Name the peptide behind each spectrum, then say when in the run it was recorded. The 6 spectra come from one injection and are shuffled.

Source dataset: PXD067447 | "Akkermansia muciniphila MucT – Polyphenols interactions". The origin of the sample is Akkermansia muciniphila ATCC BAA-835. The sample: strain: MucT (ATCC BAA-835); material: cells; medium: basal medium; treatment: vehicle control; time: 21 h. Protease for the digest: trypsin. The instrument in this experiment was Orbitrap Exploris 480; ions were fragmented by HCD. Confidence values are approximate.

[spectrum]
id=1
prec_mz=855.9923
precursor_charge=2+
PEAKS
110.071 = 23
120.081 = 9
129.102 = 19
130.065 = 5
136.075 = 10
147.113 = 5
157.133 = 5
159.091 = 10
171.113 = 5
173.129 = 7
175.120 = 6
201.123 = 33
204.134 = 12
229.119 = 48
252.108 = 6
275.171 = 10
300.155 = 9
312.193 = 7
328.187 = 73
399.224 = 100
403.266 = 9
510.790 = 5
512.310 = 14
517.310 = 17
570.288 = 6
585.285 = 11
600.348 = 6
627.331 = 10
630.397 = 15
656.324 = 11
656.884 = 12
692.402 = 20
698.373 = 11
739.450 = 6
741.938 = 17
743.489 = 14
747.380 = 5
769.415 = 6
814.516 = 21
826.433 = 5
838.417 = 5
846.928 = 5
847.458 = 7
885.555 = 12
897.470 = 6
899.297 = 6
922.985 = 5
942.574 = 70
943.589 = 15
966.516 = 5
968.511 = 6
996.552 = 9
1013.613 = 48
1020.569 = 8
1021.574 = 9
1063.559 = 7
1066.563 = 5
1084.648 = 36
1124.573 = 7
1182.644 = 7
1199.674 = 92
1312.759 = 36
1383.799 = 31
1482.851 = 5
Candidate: DIVAIDAAGAALLNKAGK, probability 99%
Identified fragments: y1-H2O (129.102) | y1 (147.113) | internal VA (171.113) | a2 (201.123) | y2 (204.134) | b2 (229.119) | y3 (275.171) | internal AID (300.155) | b3 (328.187) | b4 (399.224) | y4 (403.266) | b5 (512.310) | y5 (517.310) | y13 2+ (600.348) | b6 (627.331) | y6 (630.397) | y14 2+ (656.884) | y15 2+ (692.402) | b7 (698.373) | y16 2+ (741.938) | b8 (769.415) | y8 (814.516) | b9 (826.433) | y9 (885.555) | b10 (897.470) | y10 (942.574) | b11 (968.511) | y11 (1013.613) | y12 (1084.648) | y13-NH3 (1182.644) | y13 (1199.674) | y14 (1312.759) | y15 (1383.799)
tR = 37.1 min

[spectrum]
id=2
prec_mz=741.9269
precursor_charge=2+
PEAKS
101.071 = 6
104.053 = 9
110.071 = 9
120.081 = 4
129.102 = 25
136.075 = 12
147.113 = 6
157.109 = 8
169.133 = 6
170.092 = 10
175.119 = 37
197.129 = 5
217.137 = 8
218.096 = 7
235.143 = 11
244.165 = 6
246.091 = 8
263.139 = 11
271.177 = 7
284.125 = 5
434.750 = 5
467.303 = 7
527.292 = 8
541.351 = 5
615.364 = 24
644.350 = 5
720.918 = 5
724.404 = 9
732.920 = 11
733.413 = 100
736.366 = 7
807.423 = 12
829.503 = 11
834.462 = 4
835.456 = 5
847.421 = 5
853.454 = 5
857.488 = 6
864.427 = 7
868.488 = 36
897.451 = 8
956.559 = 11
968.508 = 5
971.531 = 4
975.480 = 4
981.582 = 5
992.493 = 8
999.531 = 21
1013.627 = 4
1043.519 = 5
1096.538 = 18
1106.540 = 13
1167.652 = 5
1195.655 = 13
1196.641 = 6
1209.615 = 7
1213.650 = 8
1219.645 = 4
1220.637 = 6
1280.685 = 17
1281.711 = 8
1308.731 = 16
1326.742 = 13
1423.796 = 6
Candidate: RLGAEVLEMPVIR, probability 99%
Identified fragments: Imm-M (104.053) | y1-H2O (157.109) | internal PV-CO (169.133) | y1 (175.119) | internal PV (197.129) | y2-NH3 (271.177) | b8 2+ (434.750) | y4-NH3 (467.303) | b5 (527.292) | y5 (615.364) | precursor-H2O 2+ (732.920) | precursor-NH3 2+ (733.413) | y7 (857.488) | b8 (868.488) | y8 (956.559) | a9 (971.531) | b9 (999.531) | a11 (1167.652) | b11 (1195.655) | y11-NH3 (1196.641) | y11 (1213.650) | b12 (1308.731) | y12 (1326.742)
tR = 31.2 min

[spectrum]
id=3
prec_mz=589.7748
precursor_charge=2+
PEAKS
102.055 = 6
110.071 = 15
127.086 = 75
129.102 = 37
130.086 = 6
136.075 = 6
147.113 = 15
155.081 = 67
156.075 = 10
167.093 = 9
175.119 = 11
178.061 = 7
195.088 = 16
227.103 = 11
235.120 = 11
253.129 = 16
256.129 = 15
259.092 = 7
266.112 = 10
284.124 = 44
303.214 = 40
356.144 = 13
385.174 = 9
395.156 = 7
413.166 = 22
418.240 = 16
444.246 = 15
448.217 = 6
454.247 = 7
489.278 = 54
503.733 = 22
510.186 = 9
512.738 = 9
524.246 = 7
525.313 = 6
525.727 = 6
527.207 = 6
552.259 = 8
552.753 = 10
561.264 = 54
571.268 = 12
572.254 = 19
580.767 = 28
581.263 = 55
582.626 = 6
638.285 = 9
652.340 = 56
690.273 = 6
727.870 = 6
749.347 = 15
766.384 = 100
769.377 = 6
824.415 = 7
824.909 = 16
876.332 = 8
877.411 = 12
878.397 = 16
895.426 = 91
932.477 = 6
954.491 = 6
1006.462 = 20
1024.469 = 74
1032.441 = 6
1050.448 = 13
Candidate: GPEENYADRK, probability 99%
Identified fragments: Imm-E (102.055) | a2 (127.086) | y1-H2O (129.102) | y1-NH3 (130.086) | Imm-Y (136.075) | y1 (147.113) | b2 (155.081) | internal PE (227.103) | a3 (256.129) | internal EE (259.092) | b3-H2O (266.112) | b3 (284.124) | y2 (303.214) | internal PEE (356.144) | a4 (385.174) | b4-H2O (395.156) | b4 (413.166) | y3 (418.240) | y7 2+ (448.217) | y4 (489.278) | y8-H2O 2+ (503.733) | b5-NH3 (510.186) | y8 2+ (512.738) | b5 (527.207) | y9-H2O 2+ (552.259) | y9-NH3 2+ (552.753) | y9 2+ (561.264) | precursor-H2O 2+ (580.767) | precursor-NH3 2+ (581.263) | y5 (652.340) | b6 (690.273) | y6 (766.384) | b8 (876.332) | y7-H2O (877.411) | y7-NH3 (878.397) | y7 (895.426) | y8-H2O (1006.462) | y8 (1024.469) | b9 (1032.441)
tR = 8.4 min

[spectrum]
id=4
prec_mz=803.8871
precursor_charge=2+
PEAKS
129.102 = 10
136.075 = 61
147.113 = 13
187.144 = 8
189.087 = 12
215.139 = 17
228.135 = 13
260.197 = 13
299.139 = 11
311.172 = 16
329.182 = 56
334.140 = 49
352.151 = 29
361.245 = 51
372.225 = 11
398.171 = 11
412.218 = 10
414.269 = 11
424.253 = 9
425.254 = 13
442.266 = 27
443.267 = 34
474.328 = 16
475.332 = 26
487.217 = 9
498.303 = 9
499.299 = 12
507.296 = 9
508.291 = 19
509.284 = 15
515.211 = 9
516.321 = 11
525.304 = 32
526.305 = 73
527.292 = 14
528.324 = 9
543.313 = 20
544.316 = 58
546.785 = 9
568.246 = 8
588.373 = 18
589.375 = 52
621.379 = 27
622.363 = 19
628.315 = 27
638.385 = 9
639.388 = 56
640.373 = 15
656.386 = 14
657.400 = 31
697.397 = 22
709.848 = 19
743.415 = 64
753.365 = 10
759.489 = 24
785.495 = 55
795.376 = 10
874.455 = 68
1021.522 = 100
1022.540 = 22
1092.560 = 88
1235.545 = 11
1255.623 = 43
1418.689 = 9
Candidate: TSYYAFMSQRPQK, probability 99%
Identified fragments: y1-H2O (129.102) | Imm-Y (136.075) | y1 (147.113) | b2 (189.087) | b3-H2O (334.140) | b3 (352.151) | y3 (372.225) | internal YYA (398.171) | a4 (487.217) | b4 (515.211) | y4 (528.324) | y9 2+ (546.785) | b5-H2O (568.246) | y10 2+ (628.315) | y5 (656.386) | y11 2+ (709.848) | y6 (743.415) | y12 2+ (753.365) | precursor-NH3 2+ (795.376) | y7 (874.455) | y8 (1021.522) | y9 (1092.560) | b10 (1235.545) | y10 (1255.623) | y11 (1418.689)
tR = 24.3 min

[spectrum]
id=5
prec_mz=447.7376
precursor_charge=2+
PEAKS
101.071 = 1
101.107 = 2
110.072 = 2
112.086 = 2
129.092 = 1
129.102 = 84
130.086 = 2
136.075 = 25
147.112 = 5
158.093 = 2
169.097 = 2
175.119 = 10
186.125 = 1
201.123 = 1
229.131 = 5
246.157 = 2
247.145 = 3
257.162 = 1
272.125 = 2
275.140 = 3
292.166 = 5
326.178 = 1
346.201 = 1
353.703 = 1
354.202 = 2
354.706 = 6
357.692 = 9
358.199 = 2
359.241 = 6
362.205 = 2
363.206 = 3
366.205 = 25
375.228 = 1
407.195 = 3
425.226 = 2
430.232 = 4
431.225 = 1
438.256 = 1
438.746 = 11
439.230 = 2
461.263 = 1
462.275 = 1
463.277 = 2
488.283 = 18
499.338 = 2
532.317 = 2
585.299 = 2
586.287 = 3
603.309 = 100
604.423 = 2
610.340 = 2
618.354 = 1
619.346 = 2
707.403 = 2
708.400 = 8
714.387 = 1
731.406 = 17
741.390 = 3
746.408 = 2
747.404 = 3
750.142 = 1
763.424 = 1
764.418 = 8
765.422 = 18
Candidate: YKDEIAR, probability 99%
Identified fragments: Imm-K (101.107) | Imm-R-NH3 (112.086) | Imm-Y (136.075) | y1-NH3 (158.093) | y1 (175.119) | y2-NH3 (229.131) | y2 (246.157) | b2-NH3 (275.140) | b2 (292.166) | y6-NH3 2+ (357.692) | y3 (359.241) | y6 2+ (366.205) | b3 (407.195) | precursor-NH3 2+ (439.230) | y4 (488.283) | y5-H2O (585.299) | y5-NH3 (586.287) | y5 (603.309) | y6-NH3 (714.387) | y6 (731.406)
tR = 8.8 min

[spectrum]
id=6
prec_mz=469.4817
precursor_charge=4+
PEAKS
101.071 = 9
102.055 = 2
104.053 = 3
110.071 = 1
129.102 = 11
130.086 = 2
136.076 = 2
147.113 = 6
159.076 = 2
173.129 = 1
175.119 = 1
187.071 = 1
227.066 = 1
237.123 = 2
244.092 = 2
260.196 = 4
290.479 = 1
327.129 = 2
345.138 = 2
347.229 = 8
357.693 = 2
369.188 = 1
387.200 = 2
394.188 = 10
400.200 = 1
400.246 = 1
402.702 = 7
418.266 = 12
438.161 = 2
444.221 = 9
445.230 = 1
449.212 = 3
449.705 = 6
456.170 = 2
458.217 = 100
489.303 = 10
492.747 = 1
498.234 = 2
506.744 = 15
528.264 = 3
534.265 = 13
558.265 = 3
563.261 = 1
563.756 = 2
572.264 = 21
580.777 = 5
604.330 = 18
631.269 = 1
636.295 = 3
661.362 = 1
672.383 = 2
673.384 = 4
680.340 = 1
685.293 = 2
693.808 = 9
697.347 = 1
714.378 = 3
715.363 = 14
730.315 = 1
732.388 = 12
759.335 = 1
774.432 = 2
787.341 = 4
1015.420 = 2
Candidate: KGGGSEDRQPMQDAASLK, probability 99%
Identified fragments: Imm-Q (101.071) | Imm-E (102.055) | Imm-M (104.053) | y1-H2O (129.102) | y1-NH3 (130.086) | y1 (147.113) | internal AS (159.076) | internal DA (187.071) | internal QD (244.092) | y2 (260.196) | internal DAAS (345.138) | y3 (347.229) | y7-H2O 2+ (357.693) | b5-H2O (369.188) | b5 (387.200) | b8 2+ (394.188) | y4 (418.266) | b9-H2O 2+ (449.212) | b9-NH3 2+ (449.705) | b9 2+ (458.217) | y5 (489.303) | b6-H2O (498.234) | b10 2+ (506.744) | b11-H2O 2+ (563.261) | b11-NH3 2+ (563.756) | b11 2+ (572.264) | y6 (604.330) | b7 (631.269) | b12 2+ (636.295) | y12 2+ (680.340) | b13-NH3 2+ (685.293) | b13 2+ (693.808) | y7-H2O (714.378) | y7-NH3 (715.363) | y7 (732.388)
tR = 12.0 min